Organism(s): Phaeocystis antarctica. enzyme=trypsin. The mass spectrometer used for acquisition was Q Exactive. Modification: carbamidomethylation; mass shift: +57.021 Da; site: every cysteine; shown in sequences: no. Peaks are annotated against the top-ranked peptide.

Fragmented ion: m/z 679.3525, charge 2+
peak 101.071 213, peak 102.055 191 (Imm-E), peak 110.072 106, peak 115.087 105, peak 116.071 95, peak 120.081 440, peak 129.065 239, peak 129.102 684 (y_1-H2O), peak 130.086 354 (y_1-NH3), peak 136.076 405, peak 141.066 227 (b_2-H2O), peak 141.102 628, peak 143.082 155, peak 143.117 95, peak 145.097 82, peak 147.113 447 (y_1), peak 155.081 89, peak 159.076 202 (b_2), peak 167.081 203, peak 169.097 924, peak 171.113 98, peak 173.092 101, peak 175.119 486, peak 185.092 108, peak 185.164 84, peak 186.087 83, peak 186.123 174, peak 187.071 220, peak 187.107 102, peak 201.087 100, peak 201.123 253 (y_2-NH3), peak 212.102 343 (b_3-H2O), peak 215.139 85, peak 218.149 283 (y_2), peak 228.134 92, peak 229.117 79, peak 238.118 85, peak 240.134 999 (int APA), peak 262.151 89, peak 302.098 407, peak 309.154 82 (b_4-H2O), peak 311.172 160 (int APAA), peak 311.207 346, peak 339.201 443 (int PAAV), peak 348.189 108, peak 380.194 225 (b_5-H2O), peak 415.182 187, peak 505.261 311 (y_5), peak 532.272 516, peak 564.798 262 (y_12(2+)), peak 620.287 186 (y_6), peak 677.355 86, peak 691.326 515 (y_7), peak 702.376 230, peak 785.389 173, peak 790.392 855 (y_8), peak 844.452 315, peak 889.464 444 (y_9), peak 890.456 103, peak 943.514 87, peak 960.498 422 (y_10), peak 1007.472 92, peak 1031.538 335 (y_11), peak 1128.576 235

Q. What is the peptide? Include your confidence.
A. ASAPAAVVADASEAK
Chance of being right: 99%
Other possibilities: -

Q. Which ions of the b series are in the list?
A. b2.

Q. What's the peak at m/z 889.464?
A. Ion: y_9. m/z: 889.464. Corresponds to the last 9 residues (VVADASEAK), charge 1+.

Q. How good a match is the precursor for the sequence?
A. Referenced to the computed m/z of 679.3515, the error is +1.4 ppm.